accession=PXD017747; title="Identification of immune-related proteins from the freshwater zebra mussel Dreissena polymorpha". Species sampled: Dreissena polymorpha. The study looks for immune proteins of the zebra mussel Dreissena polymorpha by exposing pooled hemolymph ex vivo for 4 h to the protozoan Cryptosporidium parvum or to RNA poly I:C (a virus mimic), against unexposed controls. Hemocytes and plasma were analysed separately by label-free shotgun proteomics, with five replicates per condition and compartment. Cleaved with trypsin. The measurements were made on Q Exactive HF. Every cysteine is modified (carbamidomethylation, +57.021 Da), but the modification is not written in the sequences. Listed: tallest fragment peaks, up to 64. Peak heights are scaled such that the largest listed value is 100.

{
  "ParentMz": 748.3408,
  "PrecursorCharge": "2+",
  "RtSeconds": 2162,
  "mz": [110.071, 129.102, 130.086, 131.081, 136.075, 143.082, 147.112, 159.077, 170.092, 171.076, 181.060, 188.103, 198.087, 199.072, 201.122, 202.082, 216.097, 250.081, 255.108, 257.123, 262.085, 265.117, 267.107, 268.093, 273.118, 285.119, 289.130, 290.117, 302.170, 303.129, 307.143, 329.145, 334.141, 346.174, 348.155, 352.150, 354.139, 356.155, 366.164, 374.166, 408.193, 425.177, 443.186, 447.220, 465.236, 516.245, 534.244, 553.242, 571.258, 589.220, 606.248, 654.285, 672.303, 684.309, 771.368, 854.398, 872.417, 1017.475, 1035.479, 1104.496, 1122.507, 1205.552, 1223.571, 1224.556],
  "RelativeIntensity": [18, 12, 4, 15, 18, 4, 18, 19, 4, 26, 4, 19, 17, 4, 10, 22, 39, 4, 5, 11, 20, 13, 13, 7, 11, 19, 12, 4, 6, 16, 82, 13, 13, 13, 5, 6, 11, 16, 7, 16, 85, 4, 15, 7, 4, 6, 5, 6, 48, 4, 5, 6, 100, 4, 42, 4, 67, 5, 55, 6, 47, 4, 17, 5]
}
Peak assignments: 129.102 y1-H2O, 130.086 y1-NH3, 131.081 a2, 136.075 imm(Y), 147.112 y1, 159.077 b2, 188.103 int. NT-CO, 198.087 int. NT-H2O, 201.122 int. TV, 202.082 int. SN, 216.097 int. NT, 255.108 b3-H2O, 262.085 int. TC, 265.117 int. YT, 273.118 b3, 285.119 int. SNT-H2O, 289.130 y2-H2O, 290.117 y2-NH3, 302.170 int. TVT, 303.129 int. SNT, 307.143 y2, 334.141 int. TSY-H2O, 346.174 a4, 348.155 int. TYT-H2O, 352.150 int. TSY, 356.155 b4-H2O, 366.164 int. TYT, 374.166 b4, 408.193 y3, 443.186 b5-H2O, 465.236 int. YTVT, 553.242 y4-H2O, 571.258 y4, 606.248 b6-H2O, 654.285 y5-H2O, 672.303 y5, 771.368 y6, 854.398 y7-H2O, 872.417 y7, 1017.475 y8-H2O, 1035.479 y8, 1104.496 y9-H2O, 1122.507 y9, 1205.552 y10-H2O, 1223.571 y10
Likeliest peptide: ASNTSYTVTYTCK (near certain)
Modified residues: only the fixed ones; Formula: C63H98N16O24S; Theoretical neutral mass: 1494.6661 Da; Intensity explained: 86%; Cleavages seen: 11 of 12; Protein match: Filamin-A (DPMN_032751, A0A9D4RKE0); Residues: 812-824; Organism: Dreissena polymorpha; Order taken from the database: A1-S2